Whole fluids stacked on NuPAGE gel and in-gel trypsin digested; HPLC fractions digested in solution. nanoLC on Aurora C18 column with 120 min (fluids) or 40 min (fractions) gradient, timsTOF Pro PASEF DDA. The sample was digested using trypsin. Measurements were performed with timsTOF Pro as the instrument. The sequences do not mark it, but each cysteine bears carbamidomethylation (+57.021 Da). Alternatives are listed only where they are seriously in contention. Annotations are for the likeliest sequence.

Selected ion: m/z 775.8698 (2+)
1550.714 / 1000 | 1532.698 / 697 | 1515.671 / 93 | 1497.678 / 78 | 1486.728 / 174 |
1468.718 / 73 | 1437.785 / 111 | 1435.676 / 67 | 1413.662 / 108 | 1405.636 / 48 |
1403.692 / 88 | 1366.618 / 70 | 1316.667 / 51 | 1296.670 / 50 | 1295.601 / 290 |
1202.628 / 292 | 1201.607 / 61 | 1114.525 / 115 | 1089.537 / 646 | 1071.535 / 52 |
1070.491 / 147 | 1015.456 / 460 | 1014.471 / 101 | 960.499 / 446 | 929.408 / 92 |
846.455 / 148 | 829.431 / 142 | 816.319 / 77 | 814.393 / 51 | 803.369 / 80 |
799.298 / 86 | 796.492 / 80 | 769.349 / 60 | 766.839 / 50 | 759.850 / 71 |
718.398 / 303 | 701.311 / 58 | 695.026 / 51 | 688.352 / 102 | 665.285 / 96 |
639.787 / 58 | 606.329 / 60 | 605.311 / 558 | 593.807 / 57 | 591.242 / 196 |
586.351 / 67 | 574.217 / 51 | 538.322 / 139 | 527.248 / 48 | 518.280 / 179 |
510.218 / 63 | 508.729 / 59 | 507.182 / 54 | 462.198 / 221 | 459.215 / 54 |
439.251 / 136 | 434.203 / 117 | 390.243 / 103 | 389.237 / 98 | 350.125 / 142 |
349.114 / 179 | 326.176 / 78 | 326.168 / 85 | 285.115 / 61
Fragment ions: 1089.537 y9 | 605.311 y5 | 1015.456 b9-H2O | 960.499 y8 | 718.398 y6 | 1202.628 y10 | 462.198 b4 | 591.242 b5 | 518.280 y4 | 349.114 b3 | 846.455 y7 | 829.431 y7-NH3 | 434.203 a4 | 389.237 y3 | 929.408 b8-NH3 | 1403.692 y12 | 816.319 b7-NH3 | 769.349 b7-CH4SO | 1071.535 y9-H2O | 574.217 b5-NH3 | 1316.667 y11 | 527.248 b5-CH4SO
Candidate peptides:
* M[+15.9949]SNLENQISEIEK, 99%
Formula: C63H107N17O26S | Precursor error: -2.8 ppm | Explained intensity: 46% | Backbone bonds with an ion: 10 of 12 | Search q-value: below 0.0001 | Stretches of unproven order: I11-K13
Probably co-isolated: DPIIVPDNNYVHR, 2+, precursor 776.40. Ions: 326.168 b3 | 439.251 b4 | 538.322 b5 | 688.352 y5 | 1014.471 y8